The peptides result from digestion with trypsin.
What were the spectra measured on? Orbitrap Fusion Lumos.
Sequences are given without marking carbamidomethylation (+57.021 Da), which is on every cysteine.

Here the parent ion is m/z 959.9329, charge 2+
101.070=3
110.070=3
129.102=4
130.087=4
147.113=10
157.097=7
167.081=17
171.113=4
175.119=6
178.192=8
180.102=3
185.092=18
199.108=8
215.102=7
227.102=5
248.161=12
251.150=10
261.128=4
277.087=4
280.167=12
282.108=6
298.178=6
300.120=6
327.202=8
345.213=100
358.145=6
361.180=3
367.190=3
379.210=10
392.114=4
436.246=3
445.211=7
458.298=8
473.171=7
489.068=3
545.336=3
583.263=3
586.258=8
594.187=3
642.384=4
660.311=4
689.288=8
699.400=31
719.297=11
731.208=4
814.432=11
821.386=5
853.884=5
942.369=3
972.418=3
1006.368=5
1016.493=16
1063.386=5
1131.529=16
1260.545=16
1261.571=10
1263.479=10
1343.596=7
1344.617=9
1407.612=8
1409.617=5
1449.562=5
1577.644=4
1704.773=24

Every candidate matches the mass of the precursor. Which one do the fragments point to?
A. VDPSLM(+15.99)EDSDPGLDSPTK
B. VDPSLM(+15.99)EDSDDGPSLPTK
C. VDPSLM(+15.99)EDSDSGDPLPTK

The answer is B. The number of matched b and y ions is 10 for A, 14 for B and 11 for C.

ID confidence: high
Peak identities: {"y1-H2O+": 129.102, "y1-NH3+": 130.087, "y1+": 147.113, "internal PS-CO": 157.097, "internal PS-H2O": 167.081, "internal PT-CO": 171.113, "internal PS": 185.092, "internal PT": 199.108, "b2+": 215.102, "y2+": 248.161, "internal LM(+15.99)": 261.128, "internal M(+15.99)E": 277.087, "internal PSL-H2O": 280.167, "internal DPS-H2O": 282.108, "internal PSL": 298.178, "internal DPS": 300.120, "y3-H2O+": 327.202, "y3+": 345.213, "internal M(+15.99)ED": 392.114, "internal PSLM(+15.99)": 445.211, "y4+": 458.298, "y5+": 545.336, "y6+": 642.384, "y7+": 699.400, "y8+": 814.432, "y10+": 1016.493, "y11+": 1131.529, "y12+": 1260.545, "y13-CH4SO+": 1343.596, "y13+": 1407.612, "y16+": 1704.773}